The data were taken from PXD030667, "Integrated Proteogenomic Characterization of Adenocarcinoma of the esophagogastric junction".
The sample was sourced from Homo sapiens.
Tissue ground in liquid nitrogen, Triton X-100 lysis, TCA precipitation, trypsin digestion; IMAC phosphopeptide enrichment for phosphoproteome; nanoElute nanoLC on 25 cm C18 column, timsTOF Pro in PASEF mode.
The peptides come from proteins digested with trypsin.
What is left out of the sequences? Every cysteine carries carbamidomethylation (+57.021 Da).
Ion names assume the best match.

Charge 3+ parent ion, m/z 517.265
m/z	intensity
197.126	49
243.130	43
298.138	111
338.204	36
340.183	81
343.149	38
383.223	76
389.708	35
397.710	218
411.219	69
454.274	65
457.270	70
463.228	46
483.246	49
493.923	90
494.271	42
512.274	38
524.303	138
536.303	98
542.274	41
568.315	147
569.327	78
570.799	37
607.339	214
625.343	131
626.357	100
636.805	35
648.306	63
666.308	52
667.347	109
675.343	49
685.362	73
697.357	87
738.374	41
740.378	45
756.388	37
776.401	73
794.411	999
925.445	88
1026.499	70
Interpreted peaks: 794.41 = y7, 397.71 = y7²⁺, 607.34 = b6-H2O, 568.32 = y5, 524.30 = b5, 625.34 = b6, 298.14 = b3, 925.45 = y8, 697.36 = y6, 340.18 = y6-H2O²⁺, 383.22 = a4, 776.40 = y7-H2O, 1026.50 = y9, 411.22 = b4, 454.27 = y4, 648.31 = int PENLGH, 463.23 = y8²⁺, 243.13 = int EI, 738.37 = b7-H2O, 756.39 = b7
Assignment: APEIITMPENLGHK
Chance of being right: 98%
Molecular formula: C68H112N18O21S; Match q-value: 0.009; From protein: Oxysterol-binding protein 1 (OSBP, P22059); Protein positions: 362-375; Taxon: Homo sapiens; Order not fixed by the main ion series: A1-E3, L11-K14